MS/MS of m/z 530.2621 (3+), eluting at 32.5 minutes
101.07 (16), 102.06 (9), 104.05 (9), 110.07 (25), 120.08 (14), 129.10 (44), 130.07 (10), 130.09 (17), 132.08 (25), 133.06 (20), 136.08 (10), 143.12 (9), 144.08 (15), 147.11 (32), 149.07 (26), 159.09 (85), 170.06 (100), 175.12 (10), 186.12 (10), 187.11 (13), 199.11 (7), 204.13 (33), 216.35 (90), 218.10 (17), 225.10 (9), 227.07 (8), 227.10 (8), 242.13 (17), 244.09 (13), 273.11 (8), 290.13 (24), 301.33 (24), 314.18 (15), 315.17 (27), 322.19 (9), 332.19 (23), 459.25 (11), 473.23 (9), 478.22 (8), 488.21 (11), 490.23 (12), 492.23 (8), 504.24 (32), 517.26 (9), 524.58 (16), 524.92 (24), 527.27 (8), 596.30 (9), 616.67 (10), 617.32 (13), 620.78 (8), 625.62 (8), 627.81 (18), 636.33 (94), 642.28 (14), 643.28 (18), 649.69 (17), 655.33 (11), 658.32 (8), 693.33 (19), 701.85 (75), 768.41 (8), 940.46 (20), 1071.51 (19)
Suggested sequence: WMGNRAQQLGDQGK
Certainty: firm, 99%
Lower-ranked matches: none found
Molecular formula: C66H105N23O21S | Error: +4.3 ppm | Share of listed intensity explained: 48% | Bonds covered: 7 of 13 | From protein: Phosphopentomutase (Pgm2, Q7TSV4) | Species: Mus musculus | Order not shown by the fragments: G3-Q8, G10-D11
Ion assignments: 147.11 is y1 | 204.13 is y2 | 332.19 is y3 | 504.24 is y5 | 617.32 is y6 | 636.33 is y12^2 | 701.85 is y13^2 | 129.10 is y1-H2O | 130.09 is y1-NH3 | 186.12 is y2-H2O | 187.11 is y2-NH3 | 314.18 is y3-H2O | 315.17 is y3-NH3 | 627.81 is y12-NH3^2 | 478.22 is b8-NH3^2 | 620.78 is b11-NH3^2 | 290.13 is a2 | 524.58 is p-NH3^3 | 244.09 is internal-DQ | 101.07 is imm Q | 104.05 is imm M | 159.09 is imm W | 524.92 is p-NH3^3 isotope

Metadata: Biological source: Mus musculus. Experimental condition: strain: C57BL/10J; extract: SDS lysate, MED FASP LysC and trypsin digest. Proteins were subjected to digestion with trypsin. The fragmentation method was HCD, and the measurements were made on Q Exactive HF.